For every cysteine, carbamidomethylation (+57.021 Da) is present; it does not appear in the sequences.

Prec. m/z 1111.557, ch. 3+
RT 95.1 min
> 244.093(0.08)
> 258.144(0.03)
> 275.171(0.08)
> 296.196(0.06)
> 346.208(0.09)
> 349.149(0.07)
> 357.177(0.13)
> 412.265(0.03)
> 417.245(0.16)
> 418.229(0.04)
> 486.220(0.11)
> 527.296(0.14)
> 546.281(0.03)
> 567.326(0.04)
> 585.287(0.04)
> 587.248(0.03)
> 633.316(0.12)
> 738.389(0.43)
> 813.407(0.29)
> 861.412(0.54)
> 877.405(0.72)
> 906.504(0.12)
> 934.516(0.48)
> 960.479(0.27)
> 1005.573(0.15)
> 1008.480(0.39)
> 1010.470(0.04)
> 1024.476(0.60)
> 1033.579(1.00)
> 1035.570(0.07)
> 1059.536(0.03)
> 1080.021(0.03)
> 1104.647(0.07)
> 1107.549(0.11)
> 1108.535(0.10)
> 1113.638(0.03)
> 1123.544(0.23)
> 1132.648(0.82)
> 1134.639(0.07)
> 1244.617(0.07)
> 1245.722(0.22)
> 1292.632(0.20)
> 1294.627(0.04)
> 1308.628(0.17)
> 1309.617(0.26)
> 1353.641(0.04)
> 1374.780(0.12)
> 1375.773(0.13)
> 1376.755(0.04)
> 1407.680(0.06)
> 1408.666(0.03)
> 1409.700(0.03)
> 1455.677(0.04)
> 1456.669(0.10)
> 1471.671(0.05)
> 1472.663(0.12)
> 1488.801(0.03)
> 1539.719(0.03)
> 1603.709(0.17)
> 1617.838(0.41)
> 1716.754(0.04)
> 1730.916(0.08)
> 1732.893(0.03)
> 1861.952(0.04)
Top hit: AAIRDPNPVVVLENELMYGQVFPM(ox)SEAAQK, 60% / AAIRDPNPVVVLENELM(ox)YGQVFPMSEAAQK, 40%
Ions assigned (best match):
internal EN: 244.093
y2-NH3: 258.144
y2: 275.171
internal PVV: 296.196
y3: 346.208
internal YGQ: 349.149
internal LEN: 357.177
b4: 412.265
y4: 417.245
b8++: 418.229
internal LENE: 486.220
b5: 527.296
y5: 546.281
y6: 633.316
b7: 738.389
y8-CH4SO: 813.407
y8: 877.405
b9: 934.516
y9-CH4SO: 960.479
y9: 1024.476
b10: 1033.579
a11: 1104.647
y10: 1123.544
b11: 1132.648
y12-CH4SO: 1244.617
b12: 1245.722
y12: 1308.628
b13: 1374.780
b13 13C: 1375.773
y13-CH4SO: 1407.680
y13: 1471.671
b14: 1488.801
b15: 1617.838
b16: 1730.916
b17: 1861.952

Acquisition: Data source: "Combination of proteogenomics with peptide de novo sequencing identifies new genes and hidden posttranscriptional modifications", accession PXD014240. The sample was prepared from Sordaria macrospora. Conditions of this sample: strain: R19027 (wild type); genotype: wild type; genome: PRJNA391581; material: mycelium; time: 7 days; medium: BMM liquid medium; method: trypsin digestion, pH 8. The digestion used trypsin.